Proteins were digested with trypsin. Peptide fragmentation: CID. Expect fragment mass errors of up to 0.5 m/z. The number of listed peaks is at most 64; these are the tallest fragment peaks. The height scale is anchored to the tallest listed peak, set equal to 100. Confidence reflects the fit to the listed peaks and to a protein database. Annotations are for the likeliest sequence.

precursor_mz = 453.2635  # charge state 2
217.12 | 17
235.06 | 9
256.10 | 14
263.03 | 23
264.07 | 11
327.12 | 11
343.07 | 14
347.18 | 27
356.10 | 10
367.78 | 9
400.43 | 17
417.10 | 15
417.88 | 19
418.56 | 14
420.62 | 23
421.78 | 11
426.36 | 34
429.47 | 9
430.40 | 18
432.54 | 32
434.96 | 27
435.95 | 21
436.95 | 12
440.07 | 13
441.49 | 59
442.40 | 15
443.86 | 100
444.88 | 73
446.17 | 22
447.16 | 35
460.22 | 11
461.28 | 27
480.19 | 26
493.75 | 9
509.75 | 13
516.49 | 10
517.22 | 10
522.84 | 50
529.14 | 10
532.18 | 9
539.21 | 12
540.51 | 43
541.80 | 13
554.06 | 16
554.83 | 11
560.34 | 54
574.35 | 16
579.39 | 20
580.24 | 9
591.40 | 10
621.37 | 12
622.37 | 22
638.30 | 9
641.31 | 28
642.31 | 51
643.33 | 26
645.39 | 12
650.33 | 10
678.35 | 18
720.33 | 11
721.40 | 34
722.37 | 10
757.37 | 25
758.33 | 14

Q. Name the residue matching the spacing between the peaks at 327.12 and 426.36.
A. Difference 99.24, in line with valine (V) (residue mass 99.07).

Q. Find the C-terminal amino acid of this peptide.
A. R = arginine.

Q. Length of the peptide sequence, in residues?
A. Peptide length = 9 residues.

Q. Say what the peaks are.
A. 256.10 = b3, 327.12 = b4, 426.36 = b5, 443.86 = p-H2O^2, 480.19 = y4, 579.39 = y5, 580.24 = y5+i, 650.33 = y6, 721.40 = y7, 722.37 = y7+i

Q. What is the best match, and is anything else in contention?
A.
  ALAAVSAFR (confidence 0.90)
  ALAAFKER (confidence 0.05)